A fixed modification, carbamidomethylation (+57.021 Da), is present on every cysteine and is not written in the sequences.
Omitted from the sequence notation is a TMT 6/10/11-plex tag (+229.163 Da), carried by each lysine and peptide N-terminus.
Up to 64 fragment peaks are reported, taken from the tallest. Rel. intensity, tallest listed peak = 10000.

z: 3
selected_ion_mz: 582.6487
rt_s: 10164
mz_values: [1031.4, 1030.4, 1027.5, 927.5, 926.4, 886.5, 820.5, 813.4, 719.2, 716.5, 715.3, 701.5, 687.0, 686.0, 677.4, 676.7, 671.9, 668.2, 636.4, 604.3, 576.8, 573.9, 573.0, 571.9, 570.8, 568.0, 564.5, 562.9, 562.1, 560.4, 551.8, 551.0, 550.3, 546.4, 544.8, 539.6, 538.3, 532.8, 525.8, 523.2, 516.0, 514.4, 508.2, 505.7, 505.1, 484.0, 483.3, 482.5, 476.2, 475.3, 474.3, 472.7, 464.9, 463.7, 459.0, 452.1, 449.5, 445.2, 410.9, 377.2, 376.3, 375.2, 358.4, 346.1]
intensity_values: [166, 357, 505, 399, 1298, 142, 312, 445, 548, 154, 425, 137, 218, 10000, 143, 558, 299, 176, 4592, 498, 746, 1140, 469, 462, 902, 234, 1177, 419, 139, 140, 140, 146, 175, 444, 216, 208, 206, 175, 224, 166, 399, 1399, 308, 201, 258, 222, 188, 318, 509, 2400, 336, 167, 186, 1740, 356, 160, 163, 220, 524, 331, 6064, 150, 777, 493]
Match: YDASFITDEVK
Est. probability: 99%
Theoretical neutral mass: 1744.9289 Da
Matched intensity: 66%
Bond coverage: 7 of 10
Protein match: Microsomal triglyceride transfer protein large subunit (Mttp, D4A1W8)
Neutral mass: 1744.924 Da
Residues whose order the peaks leave open: Y1-D2, A3-F5
Identified fragments:
376.3	y1
377.2	y1 M+1
410.9	y5^2
463.7	b6^2
475.3	y2
476.2	y2 M+1
508.2	b2
514.4	b7^2
604.3	y3
636.4	b9^2
686.0	b10^2
813.4	b5
820.5	y5
926.4	b6
927.5	b6 M+1
1027.5	b7

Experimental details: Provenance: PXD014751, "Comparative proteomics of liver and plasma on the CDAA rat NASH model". The sample is from Rattus norvegicus. Sample conditions: strain: Han Wistar (RjHan:WI); time: 12 weeks on diet; diet: CDAA and CSAA animals mixed in one TMT plex. The peptides come from proteins digested with trypsin. Acquisition: CID on Orbitrap Fusion Lumos. Low-resolution MS/MS; allow 0.5 m/z on fragment masses.